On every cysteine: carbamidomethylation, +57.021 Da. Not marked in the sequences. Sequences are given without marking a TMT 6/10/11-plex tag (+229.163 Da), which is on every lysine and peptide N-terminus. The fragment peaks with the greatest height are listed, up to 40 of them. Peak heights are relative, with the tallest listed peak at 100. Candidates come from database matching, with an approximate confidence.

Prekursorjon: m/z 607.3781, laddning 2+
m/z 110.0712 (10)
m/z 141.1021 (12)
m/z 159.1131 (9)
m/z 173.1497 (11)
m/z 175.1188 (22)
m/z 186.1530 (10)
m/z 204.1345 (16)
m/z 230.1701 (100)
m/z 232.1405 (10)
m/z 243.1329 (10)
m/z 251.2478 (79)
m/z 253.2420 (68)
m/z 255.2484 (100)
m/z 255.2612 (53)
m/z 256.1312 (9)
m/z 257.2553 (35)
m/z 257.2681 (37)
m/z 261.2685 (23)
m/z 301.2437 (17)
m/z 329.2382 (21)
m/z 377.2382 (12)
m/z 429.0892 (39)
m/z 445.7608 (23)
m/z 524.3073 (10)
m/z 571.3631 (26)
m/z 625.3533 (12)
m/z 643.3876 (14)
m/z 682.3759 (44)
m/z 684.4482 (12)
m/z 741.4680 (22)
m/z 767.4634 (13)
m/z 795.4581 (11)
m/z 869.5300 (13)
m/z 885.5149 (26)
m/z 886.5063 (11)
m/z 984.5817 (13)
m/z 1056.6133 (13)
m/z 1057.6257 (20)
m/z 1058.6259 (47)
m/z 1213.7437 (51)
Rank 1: VLELGAGIGR
Posterior probability: 0.99
Theoretical neutral mass: 1212.7393 Da
Mass error: +1.9 ppm
Intensity explained: 31%
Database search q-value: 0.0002
Neutral mass: 1212.742 Da
Fragment matches:
m/z 110.0712 (10) = none
m/z 141.1021 (12) = none
m/z 159.1131 (9) = none
m/z 173.1497 (11) = none
m/z 175.1188 (22) = y1
m/z 186.1530 (10) = none
m/z 204.1345 (16) = none
m/z 230.1701 (100) = tag ion
m/z 232.1405 (10) = y2
m/z 243.1329 (10) = none
m/z 251.2478 (79) = none
m/z 253.2420 (68) = none
m/z 255.2484 (100) = none
m/z 255.2612 (53) = none
m/z 256.1312 (9) = none
m/z 257.2553 (35) = none
m/z 257.2681 (37) = none
m/z 261.2685 (23) = none
m/z 301.2437 (17) = a1
m/z 329.2382 (21) = b1
m/z 377.2382 (12) = none
m/z 429.0892 (39) = none
m/z 445.7608 (23) = none
m/z 524.3073 (10) = none
m/z 571.3631 (26) = b3
m/z 625.3533 (12) = none
m/z 643.3876 (14) = y7
m/z 682.3759 (44) = none
m/z 684.4482 (12) = b4
m/z 741.4680 (22) = b5
m/z 767.4634 (13) = none
m/z 795.4581 (11) = none
m/z 869.5300 (13) = b7
m/z 885.5149 (26) = y9
m/z 886.5063 (11) = none
m/z 984.5817 (13) = none
m/z 1056.6133 (13) = none
m/z 1057.6257 (20) = none
m/z 1058.6259 (47) = none
m/z 1213.7437 (51) = parent

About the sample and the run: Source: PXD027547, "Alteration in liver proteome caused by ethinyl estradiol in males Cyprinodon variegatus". The sample was taken from Cyprinodon variegatus. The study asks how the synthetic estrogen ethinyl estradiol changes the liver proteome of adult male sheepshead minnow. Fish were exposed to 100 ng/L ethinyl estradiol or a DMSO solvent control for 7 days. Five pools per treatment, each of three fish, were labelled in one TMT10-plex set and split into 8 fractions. Sample conditions: run type: fraction series; material: liver; sex: male; TMT mix: 5 ethinyl estradiol 100 ng/L pools and 5 solvent control (DMSO) pools; time: 7 days exposure. The peptides result from digestion with trypsin. The instrument was LTQ Orbitrap Elite.